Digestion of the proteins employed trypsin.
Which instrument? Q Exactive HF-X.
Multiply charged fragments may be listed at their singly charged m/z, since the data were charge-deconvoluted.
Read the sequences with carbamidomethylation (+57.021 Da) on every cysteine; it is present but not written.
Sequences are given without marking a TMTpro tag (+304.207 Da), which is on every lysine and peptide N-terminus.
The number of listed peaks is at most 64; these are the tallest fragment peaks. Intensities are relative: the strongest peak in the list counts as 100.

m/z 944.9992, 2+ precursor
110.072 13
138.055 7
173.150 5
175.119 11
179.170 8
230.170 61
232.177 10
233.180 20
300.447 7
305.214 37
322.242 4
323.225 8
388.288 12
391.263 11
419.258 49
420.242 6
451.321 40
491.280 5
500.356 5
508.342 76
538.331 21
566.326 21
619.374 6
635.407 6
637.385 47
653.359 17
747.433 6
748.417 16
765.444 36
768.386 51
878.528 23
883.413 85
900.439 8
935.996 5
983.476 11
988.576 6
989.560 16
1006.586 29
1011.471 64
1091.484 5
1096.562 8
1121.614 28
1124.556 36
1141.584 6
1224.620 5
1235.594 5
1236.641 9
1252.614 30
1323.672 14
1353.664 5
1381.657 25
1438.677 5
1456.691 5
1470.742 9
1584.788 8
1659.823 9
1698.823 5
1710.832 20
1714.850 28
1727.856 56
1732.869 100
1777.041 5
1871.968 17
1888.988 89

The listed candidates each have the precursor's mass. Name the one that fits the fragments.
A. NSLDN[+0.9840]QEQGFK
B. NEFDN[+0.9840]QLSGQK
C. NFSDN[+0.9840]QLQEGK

Candidate C: NFSDN[+0.9840]QLQEGK.

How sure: 99%
Assignments: 305.214 [cleaved tag]; 391.263 [a1]; 419.258 [b1]; 451.321 [y1]; 508.342 [y2]; 538.331 [a2]; 566.326 [b2]; 619.374 [y3-H2O]; 637.385 [y3]; 653.359 [b3]; 747.433 [y4-H2O]; 748.417 [y4-NH3]; 765.444 [y4]; 768.386 [b4]; 878.528 [y5]; 883.413 [b5]; 935.996 [precursor-H2O^2]; 983.476 [a6]; 988.576 [y6-H2O]; 989.560 [y6-NH3]; 1006.586 [y6]; 1011.471 [b6]; 1096.562 [a7]; 1121.614 [y7]; 1124.556 [b7]; 1224.620 [a8]; 1235.594 [b8-NH3]; 1236.641 [y8]; 1252.614 [b8]; 1323.672 [y9]; 1353.664 [a9]; 1381.657 [b9]; 1438.677 [b10]; 1470.742 [y10]; 1888.988 [precursor]